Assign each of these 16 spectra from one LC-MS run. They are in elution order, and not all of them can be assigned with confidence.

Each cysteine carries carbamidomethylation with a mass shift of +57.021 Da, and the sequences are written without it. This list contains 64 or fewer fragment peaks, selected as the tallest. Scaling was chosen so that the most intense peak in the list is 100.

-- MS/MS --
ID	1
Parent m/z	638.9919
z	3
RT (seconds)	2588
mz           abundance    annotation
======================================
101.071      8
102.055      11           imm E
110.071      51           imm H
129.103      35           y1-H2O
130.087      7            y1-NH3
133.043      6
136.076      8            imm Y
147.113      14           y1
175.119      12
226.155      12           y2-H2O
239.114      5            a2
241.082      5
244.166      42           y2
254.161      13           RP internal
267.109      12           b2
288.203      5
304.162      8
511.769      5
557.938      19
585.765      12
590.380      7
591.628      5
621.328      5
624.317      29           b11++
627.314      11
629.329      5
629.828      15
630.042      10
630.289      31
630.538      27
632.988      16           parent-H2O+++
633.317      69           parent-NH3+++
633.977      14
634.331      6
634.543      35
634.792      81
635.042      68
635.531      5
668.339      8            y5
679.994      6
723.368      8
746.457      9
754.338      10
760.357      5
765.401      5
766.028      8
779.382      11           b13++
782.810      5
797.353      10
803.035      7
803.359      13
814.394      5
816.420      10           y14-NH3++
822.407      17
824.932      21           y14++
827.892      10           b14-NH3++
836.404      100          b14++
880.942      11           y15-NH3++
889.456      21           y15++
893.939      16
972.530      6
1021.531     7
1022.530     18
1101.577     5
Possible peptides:
  HENIARPSRADFYNPK - probable

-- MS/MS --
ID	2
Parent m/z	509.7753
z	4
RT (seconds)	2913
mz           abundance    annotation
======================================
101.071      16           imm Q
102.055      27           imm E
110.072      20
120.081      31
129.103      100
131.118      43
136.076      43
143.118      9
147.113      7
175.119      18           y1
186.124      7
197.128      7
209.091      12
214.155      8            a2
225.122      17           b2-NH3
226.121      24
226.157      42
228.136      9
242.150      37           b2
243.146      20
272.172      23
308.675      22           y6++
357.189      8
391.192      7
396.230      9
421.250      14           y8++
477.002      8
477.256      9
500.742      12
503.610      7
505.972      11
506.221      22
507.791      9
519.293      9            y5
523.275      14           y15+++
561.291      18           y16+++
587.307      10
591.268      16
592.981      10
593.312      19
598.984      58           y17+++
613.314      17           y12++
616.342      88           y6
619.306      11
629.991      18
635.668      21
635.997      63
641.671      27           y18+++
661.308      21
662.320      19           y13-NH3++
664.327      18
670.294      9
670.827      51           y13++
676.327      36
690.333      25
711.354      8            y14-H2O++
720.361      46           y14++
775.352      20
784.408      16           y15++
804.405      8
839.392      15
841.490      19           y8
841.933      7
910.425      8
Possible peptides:
  LQLNKVDEN[Ammonia-loss]GTPKPSSLGR - likely

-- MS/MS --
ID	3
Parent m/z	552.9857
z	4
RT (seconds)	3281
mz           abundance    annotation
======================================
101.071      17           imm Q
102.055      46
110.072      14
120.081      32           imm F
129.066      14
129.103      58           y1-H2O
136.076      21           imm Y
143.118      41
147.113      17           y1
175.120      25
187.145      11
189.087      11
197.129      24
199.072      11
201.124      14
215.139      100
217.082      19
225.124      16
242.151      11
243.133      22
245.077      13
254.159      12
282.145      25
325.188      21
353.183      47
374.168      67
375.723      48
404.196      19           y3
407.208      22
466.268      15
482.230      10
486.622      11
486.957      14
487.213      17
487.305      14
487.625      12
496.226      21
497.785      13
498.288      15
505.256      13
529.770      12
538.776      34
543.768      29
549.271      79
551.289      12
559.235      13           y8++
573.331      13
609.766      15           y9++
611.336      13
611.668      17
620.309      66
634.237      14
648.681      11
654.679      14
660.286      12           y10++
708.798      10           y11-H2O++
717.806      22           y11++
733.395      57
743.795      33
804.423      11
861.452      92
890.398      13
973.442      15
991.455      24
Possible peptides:
  GQCRCLDTTDFCYKPCK - likely

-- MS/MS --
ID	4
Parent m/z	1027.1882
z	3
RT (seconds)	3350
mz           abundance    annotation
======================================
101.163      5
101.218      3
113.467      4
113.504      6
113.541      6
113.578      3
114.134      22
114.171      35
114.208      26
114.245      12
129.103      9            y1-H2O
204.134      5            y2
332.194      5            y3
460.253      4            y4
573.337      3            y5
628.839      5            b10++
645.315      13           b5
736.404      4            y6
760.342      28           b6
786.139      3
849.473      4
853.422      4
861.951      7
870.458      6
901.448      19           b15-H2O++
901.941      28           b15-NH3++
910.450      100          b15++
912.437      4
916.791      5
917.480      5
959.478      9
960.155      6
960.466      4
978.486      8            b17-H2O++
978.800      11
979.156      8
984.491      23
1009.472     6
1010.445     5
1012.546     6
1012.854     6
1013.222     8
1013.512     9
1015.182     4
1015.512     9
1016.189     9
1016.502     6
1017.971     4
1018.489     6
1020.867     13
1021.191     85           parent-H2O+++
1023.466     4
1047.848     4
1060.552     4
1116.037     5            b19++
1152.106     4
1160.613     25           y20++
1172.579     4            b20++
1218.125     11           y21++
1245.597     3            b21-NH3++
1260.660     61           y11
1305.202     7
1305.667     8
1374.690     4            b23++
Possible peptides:
  CTLNRN[Deamidated]ALRRPSYTN[Deamidated]GPQEIYIQQGK - probable

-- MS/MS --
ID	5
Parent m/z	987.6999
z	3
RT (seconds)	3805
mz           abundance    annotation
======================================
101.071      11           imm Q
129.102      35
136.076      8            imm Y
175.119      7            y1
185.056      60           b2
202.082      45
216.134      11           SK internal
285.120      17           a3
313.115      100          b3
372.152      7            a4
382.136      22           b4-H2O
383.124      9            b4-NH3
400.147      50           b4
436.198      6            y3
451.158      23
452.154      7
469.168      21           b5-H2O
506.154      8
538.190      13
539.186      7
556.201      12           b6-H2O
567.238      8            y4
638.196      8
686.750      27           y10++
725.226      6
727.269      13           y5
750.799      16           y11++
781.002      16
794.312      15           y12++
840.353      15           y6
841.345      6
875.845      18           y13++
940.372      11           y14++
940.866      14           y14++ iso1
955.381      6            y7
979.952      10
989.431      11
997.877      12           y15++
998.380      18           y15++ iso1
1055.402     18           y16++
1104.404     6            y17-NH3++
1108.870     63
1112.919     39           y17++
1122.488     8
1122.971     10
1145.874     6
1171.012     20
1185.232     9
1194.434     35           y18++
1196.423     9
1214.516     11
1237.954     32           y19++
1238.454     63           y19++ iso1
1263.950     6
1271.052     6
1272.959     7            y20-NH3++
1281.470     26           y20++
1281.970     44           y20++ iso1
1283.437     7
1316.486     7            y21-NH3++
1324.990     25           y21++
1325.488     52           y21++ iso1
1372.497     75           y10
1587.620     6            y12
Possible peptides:
  S[Dehydrated]DQSSSYDDDEYSKPCCDLCMCTR - possible
  SD[Dehydrated]QSSSYDDDEYSKPCCDLCMCTR - unlikely
Localization is not certain.

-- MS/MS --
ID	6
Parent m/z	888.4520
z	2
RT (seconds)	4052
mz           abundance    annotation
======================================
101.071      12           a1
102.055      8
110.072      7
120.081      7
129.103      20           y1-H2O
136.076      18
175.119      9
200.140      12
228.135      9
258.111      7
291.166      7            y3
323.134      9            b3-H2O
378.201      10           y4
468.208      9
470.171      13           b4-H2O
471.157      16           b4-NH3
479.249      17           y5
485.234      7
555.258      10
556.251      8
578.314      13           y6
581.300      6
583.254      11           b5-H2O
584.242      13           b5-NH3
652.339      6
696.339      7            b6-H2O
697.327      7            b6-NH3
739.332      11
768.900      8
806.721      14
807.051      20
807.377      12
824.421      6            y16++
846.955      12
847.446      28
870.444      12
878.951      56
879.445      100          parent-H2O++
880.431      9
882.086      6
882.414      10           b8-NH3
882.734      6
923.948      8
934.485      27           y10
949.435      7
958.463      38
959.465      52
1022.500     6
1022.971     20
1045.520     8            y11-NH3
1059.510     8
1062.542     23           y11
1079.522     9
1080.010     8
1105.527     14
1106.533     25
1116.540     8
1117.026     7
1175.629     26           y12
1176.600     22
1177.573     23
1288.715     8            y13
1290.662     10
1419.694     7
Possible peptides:
  QPN[Deamidated]M[Oxidation]ILQGDAIVTSSGK - probable

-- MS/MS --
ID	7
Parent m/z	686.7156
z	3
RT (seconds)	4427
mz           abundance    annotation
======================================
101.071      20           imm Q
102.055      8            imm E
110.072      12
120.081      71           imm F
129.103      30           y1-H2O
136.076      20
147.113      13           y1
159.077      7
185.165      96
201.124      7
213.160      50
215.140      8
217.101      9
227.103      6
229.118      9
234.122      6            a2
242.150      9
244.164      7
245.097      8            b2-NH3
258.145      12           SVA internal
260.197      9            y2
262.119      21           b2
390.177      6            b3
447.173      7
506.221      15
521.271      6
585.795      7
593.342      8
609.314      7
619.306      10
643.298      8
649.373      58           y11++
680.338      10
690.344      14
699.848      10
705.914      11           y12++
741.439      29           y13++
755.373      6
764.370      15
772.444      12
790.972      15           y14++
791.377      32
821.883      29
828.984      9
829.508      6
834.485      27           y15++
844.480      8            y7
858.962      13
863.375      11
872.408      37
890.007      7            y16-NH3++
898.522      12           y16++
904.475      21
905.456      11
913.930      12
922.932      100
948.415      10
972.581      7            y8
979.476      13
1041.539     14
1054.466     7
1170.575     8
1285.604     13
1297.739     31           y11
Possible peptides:
  FNQSVALPEVKEDQVLIK at M+1 - confident

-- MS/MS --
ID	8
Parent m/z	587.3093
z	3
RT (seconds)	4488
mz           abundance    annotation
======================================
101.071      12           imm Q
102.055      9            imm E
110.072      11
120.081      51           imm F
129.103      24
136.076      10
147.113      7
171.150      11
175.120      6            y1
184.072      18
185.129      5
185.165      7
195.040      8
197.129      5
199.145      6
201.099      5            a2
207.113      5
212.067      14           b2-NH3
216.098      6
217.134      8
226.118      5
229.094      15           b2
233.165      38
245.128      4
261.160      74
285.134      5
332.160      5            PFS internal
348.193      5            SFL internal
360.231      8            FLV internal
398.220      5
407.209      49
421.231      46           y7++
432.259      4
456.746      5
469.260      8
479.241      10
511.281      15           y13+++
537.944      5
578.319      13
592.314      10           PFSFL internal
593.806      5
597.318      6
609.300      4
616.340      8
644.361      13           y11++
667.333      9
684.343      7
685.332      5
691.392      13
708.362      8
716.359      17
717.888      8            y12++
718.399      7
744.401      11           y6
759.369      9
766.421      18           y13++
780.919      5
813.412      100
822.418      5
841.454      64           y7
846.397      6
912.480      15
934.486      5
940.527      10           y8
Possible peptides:
  NNPFSFLVPPKESQR - confident

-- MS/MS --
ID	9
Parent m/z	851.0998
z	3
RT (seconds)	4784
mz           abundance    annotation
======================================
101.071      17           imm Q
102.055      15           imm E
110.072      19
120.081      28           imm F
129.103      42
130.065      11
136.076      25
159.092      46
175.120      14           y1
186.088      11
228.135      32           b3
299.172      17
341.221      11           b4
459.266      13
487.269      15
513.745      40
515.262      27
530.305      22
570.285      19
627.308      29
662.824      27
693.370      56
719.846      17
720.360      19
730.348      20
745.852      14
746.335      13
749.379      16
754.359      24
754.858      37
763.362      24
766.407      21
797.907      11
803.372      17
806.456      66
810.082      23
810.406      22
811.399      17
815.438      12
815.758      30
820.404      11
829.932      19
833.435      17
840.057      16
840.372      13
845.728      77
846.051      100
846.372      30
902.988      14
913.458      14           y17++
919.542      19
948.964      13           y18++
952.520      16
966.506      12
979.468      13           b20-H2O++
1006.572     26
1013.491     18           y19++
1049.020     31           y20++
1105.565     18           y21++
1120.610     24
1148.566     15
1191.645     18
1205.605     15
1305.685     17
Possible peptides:
  LGGLLAEASSEEDFSGKVGQSTVLR at M+1 - likely

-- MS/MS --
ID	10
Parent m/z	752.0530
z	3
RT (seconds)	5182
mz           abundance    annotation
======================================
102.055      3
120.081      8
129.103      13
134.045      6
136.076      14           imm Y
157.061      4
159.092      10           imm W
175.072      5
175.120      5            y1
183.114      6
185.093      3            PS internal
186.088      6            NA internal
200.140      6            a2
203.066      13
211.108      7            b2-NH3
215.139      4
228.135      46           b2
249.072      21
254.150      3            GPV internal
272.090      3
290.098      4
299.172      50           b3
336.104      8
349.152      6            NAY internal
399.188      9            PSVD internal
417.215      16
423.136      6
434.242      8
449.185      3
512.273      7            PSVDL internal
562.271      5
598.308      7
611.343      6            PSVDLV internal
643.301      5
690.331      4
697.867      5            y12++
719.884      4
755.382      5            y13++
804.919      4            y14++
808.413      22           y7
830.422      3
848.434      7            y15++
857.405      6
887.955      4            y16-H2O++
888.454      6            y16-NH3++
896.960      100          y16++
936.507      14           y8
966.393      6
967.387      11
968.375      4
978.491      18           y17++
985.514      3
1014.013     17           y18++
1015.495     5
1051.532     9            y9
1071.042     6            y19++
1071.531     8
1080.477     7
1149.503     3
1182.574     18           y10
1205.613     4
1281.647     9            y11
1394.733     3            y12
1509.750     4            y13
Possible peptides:
  INAYPSVDLVMDKPN[Ammonia-loss]GPVWR - likely

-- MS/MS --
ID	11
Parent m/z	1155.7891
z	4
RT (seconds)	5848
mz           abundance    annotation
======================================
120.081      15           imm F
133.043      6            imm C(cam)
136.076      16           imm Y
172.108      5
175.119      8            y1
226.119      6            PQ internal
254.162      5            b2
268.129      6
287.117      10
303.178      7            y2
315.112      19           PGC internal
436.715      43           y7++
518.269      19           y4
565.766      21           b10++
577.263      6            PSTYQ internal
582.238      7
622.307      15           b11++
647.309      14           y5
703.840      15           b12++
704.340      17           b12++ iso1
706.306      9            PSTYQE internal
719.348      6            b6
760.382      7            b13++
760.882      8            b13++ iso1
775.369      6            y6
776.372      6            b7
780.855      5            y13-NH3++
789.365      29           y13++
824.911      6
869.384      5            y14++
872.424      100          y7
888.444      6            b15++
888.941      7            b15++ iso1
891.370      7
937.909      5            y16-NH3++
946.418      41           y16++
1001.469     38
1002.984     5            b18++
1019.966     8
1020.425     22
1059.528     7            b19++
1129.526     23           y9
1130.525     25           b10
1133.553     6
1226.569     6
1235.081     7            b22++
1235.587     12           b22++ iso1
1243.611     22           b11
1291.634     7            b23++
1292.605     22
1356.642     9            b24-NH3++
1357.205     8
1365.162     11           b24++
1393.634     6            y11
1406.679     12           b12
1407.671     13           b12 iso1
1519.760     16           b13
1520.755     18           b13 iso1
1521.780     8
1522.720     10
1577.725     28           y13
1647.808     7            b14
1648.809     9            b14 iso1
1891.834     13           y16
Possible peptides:
  RPSYTNGPQEIYIQQGN[Deamidated]GIFGM[Oxidation]IFPGCPSTYQEPQESQQR - probable
  RPSYTNGPQEIYIQ[Deamidated]QGNGIFGM[Oxidation]IFPGCPSTYQEPQESQQR - unlikely
Localization is not certain.

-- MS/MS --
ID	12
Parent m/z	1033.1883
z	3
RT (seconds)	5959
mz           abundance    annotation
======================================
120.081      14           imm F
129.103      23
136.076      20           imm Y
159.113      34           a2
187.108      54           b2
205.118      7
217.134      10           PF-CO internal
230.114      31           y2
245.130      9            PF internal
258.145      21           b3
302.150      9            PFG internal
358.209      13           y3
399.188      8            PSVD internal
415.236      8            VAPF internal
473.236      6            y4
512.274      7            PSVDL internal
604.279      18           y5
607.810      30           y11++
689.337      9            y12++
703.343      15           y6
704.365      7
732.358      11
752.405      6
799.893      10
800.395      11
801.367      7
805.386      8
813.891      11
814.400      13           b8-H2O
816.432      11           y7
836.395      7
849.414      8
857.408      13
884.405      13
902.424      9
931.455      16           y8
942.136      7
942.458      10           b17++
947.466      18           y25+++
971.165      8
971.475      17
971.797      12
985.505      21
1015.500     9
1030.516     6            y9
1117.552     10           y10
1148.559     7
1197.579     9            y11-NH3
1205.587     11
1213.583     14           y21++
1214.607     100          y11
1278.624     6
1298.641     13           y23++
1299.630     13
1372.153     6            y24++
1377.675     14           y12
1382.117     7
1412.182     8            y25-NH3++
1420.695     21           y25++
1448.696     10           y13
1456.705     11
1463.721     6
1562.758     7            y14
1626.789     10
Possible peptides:
  SVAPFGLCFNSNKINAYPSVDLVMDKPN - probable

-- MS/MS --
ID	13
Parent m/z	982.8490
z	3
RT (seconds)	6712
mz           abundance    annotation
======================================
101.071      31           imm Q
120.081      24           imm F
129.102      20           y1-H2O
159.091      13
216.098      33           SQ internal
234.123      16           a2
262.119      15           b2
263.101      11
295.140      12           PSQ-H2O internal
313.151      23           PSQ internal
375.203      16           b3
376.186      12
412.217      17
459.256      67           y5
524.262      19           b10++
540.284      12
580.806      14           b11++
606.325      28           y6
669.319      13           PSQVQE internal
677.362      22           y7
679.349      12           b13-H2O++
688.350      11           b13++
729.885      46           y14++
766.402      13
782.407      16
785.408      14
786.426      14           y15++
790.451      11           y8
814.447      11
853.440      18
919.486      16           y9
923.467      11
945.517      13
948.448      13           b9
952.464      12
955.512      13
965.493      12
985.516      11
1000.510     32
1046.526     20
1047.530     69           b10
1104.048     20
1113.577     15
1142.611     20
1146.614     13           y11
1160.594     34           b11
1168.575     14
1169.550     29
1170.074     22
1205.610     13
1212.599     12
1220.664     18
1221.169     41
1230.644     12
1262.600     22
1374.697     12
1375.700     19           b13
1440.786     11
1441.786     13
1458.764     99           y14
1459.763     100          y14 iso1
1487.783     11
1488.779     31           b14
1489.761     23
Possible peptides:
  NFLAGSKDN[Deamidated]VISQIPSQVQELAFPGSAK - likely
  N[Deamidated]FLAGSKDNVISQIPSQVQELAFPGSAK - unlikely
Localization is not certain.

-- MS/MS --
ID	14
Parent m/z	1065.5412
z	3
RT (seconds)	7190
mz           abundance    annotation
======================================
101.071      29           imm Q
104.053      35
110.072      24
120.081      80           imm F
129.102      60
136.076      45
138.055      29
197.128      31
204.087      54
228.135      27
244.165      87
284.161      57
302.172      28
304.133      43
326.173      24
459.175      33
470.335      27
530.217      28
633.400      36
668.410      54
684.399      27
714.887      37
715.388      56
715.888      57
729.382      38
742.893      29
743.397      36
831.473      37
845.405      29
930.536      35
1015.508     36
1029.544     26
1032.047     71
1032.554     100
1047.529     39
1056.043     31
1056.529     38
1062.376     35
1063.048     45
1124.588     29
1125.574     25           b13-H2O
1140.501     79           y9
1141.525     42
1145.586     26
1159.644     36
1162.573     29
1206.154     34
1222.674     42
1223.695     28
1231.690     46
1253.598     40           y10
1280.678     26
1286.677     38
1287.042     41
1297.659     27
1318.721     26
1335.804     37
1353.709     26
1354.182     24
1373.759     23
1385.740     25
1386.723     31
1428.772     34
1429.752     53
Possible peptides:
  VAAATGGTVQTSVNNIIDEVLGTCEIFEER at M+1 - possible

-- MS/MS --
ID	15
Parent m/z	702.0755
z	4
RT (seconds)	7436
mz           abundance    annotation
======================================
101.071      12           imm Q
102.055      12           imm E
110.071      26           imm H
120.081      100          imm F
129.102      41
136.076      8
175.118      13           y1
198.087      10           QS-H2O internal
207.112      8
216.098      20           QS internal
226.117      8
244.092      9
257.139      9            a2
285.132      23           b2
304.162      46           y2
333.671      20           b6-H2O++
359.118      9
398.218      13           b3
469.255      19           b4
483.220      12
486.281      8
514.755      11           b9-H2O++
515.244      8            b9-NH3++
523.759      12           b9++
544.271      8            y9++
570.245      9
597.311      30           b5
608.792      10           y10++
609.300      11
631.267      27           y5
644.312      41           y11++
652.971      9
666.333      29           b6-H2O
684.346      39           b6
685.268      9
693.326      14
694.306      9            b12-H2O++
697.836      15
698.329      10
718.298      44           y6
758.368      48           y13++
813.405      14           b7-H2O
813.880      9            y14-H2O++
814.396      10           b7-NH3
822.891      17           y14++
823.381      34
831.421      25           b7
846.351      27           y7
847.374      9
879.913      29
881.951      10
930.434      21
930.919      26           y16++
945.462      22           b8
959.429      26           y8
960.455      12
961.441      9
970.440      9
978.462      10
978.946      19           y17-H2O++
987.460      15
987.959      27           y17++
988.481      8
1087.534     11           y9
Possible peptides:
  HFLAQSFNTN[Deamidated]EDIAEKLQSPDDER - unlikely
  HFLAQSFNTNEDIAEKLQSPDDER at M+1 - unlikely
  HFLAQSFN[Deamidated]TNEDIAEKLQSPDDER - unlikely

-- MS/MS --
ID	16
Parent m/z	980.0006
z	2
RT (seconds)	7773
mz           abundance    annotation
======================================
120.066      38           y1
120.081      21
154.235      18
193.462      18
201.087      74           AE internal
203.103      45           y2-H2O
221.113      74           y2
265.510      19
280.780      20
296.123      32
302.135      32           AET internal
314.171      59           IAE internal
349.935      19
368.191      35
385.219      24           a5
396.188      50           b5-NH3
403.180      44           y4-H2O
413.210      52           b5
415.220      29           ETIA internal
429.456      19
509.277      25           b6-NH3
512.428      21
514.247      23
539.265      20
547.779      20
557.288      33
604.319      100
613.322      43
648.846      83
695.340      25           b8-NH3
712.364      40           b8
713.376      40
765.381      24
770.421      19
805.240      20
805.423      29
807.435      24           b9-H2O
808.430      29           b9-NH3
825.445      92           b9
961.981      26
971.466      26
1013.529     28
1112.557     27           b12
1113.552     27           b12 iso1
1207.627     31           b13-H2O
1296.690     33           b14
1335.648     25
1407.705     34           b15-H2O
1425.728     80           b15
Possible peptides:
  QAGGVLDAIGETIAEIAETT - probable

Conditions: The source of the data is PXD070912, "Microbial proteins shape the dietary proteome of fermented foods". Conditions of this sample: material: tempeh; extract: SDS lysate, S-Trap tryptic peptides. Digestion protease: trypsin. Fragmentation was carried out by HCD, with Orbitrap Exploris 480 as the instrument.